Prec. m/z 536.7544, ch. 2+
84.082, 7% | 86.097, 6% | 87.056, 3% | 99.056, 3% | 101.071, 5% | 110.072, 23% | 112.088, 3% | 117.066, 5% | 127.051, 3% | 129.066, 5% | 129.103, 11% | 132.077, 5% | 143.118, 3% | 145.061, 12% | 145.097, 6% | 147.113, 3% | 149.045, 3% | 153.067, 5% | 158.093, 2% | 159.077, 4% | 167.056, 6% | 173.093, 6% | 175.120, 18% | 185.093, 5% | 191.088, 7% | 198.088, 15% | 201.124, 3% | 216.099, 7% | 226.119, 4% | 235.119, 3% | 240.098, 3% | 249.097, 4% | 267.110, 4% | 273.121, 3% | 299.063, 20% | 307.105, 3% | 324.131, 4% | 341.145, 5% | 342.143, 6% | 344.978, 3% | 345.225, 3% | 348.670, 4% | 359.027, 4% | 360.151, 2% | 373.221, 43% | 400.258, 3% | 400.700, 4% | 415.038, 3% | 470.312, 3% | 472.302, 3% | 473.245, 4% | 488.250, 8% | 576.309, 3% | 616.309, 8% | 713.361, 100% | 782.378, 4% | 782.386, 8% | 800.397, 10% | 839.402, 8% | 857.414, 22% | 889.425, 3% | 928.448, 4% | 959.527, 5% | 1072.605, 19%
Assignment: GSAGSPQDPTR [confident, 99%]
Chemical formula: C42H69N15O18; Error: -0.2 ppm; Intensity explained: 61%; Bonds covered: 8 of 10; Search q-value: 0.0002; From protein: L,D-transpeptidase LppS (lppS2, A0ABY3YUX6); Taxon: Streptomyces rimosus; Neutral mass: 1071.494 Da
Assignments:
84.082, 7% ? | 86.097, 6% ? | 87.056, 3% ? | 99.056, 3% ? | 101.071, 5% immonium Q | 110.072, 23% ? | 112.088, 3% immonium R-NH3 | 117.066, 5% a2 | 127.051, 3% b2-H2O | 129.066, 5% AG internal | 129.103, 11% ? | 132.077, 5% ? | 143.118, 3% ? | 145.061, 12% b2 | 145.097, 6% ? | 147.113, 3% ? | 149.045, 3% ? | 153.067, 5% ? | 158.093, 2% y1-NH3 | 159.077, 4% SA internal | 167.056, 6% ? | 173.093, 6% ? | 175.120, 18% y1 | 185.093, 5% SP internal | 191.088, 7% ? | 198.088, 15% b3-H2O | 201.124, 3% ? | 216.099, 7% b3 | 226.119, 4% PQ internal | 235.119, 3% ? | 240.098, 3% ? | 249.097, 4% ? | 267.110, 4% ? | 273.121, 3% b4 | 299.063, 20% ? | 307.105, 3% ? | 324.131, 4% ? | 341.145, 5% PQD internal | 342.143, 6% b5-H2O | 344.978, 3% ? | 345.225, 3% ? | 348.670, 4% y6-NH3^2+ | 359.027, 4% ? | 360.151, 2% b5 | 373.221, 43% y3 | 400.258, 3% ? | 400.700, 4% y7^2+ | 415.038, 3% ? | 470.312, 3% ? | 472.302, 3% ? | 473.245, 4% ? | 488.250, 8% y4 | 576.309, 3% ? | 616.309, 8% y5 | 713.361, 100% y6 | 782.378, 4% y7-H2O | 782.386, 8% ? | 800.397, 10% y7 | 839.402, 8% y8-H2O | 857.414, 22% y8 | 889.425, 3% ? | 928.448, 4% y9 | 959.527, 5% ? | 1072.605, 19% ?

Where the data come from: The biological material was derived from Streptomyces rimosus subsp. rimosus. Recorded for this sample: material: cells. Digest: trypsin. Acquisition instrument: Q Exactive HF. Fragment peaks have been charge-reduced to 1+ wherever their charge could be determined.